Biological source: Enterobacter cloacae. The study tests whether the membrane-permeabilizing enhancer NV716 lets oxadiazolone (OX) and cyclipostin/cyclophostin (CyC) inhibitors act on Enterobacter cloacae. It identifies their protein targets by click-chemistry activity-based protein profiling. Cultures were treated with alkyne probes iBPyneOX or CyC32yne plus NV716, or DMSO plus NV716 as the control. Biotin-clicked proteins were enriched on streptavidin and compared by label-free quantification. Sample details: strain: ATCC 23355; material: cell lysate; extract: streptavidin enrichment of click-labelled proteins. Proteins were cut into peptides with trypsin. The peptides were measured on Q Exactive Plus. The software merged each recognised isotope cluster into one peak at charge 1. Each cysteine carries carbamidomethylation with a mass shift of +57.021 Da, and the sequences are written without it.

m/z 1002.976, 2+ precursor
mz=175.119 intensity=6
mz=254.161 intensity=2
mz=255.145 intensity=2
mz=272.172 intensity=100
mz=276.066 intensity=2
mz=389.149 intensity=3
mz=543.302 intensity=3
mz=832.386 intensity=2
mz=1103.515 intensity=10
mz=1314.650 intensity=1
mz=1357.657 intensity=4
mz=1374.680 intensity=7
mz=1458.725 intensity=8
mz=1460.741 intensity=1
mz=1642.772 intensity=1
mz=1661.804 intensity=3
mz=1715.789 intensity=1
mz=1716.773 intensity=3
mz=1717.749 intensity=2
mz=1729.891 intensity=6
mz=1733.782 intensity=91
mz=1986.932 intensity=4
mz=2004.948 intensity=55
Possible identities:
1) CDILEPGTLQGYDRDPR (probable)
Modified residues: only the fixed ones
Chemical formula: C84H133N25O30S
Calculated mass: 2003.9371 Da
Intensity explained: 89%
Cleavages seen: 6 of 16
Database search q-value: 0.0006
Order not shown by the fragments: C1-D2, L4-E5, P6-D13, R14-D15
Explained peaks: 175.119 y1, 254.161 y2-H2O, 255.145 y2-NH3, 272.172 y2, 276.066 b2, 389.149 b3, 543.302 y4, 1357.657 y12-NH3, 1374.680 y12, 1729.891 y15, 1733.782 b15, 2004.948 p